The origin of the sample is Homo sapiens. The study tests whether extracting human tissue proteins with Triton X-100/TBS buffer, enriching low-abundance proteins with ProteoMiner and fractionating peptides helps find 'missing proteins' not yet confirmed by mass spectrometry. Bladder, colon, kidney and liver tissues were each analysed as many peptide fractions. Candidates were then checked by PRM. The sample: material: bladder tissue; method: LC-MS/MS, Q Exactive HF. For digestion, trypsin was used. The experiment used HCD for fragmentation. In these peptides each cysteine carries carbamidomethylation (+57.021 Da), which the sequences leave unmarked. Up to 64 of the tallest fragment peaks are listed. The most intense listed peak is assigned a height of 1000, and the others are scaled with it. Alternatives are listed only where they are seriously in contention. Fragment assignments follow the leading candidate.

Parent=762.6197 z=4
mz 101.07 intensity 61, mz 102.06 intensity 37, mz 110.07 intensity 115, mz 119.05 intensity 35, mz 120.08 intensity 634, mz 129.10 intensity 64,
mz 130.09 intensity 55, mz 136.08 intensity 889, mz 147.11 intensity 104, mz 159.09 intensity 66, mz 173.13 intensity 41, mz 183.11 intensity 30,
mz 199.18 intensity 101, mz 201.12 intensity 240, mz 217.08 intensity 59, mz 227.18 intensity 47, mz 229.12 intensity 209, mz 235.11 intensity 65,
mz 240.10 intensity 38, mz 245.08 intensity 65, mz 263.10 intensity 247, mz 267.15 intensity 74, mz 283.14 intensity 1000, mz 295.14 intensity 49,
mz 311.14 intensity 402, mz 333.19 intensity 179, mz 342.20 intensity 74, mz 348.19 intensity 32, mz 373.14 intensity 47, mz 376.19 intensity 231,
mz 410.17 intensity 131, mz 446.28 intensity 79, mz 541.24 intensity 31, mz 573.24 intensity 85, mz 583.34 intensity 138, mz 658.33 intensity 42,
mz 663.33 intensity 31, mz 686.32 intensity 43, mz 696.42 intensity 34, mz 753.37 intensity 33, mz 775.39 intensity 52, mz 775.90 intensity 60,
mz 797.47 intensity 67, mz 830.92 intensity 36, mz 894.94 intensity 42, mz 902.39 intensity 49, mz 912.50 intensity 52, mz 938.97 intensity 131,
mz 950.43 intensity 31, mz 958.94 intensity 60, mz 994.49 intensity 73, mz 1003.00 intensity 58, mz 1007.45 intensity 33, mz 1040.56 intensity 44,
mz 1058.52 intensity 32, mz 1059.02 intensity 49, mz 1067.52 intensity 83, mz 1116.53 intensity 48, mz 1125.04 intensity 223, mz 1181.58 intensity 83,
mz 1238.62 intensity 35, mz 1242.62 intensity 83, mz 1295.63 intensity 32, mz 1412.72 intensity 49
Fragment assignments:
101.07,imm Q
102.06,imm E
110.07,imm H
120.08,imm F
129.10,y(1)-H2O
130.09,y(1)-NH3
136.08,imm Y
147.11,y(1)
159.09,imm W
173.13,internal-IS-CO
183.11,internal-IS-H2O
199.18,internal-LL-CO
201.12,internal-IS
217.08,internal-DT
227.18,internal-LL
229.12,internal-DL
235.11,internal-FD-CO
245.08,internal-DE
263.10,internal-FD
267.15,internal-FF-CO
283.14,a(2)
295.14,internal-FF
311.14,b(2)
333.19,y(2)
342.20,internal-DLL
373.14,internal-DEQ
376.19,internal-FDL
410.17,internal-FFD
446.28,y(3)
573.24,b(4)
583.34,y(4)
658.33,a(5)
686.32,b(5)
696.42,y(5)
775.39,y(13) 2+
775.90,y(13) 2+ M+1
797.47,y(6)
830.92,y(14)-NH3 2+
894.94,y(15)-NH3 2+
912.50,y(7)
938.97,y(16) 2+
994.49,y(17)-NH3 2+
1003.00,y(17) 2+
1040.56,y(8)
1058.52,y(18)-H2O 2+
1059.02,y(18)-NH3 2+
1067.52,y(18) 2+
1116.53,y(19)-NH3 2+
1125.04,y(19) 2+
1181.58,y(20) 2+
1242.62,y(10)
1295.63,y(22) 2+
1412.72,y(12)
Assignment: YFFDLLDEQAQQHGISDQDTIHIWK
Estimated probability: 0.99
PTMs: none; Calculated monoisotopic mass: 3046.4461 Da; Cleavages seen: 19 of 24; Protein match: Plexin-B1 (PLXNB1, O43157); Residues: 1953-1977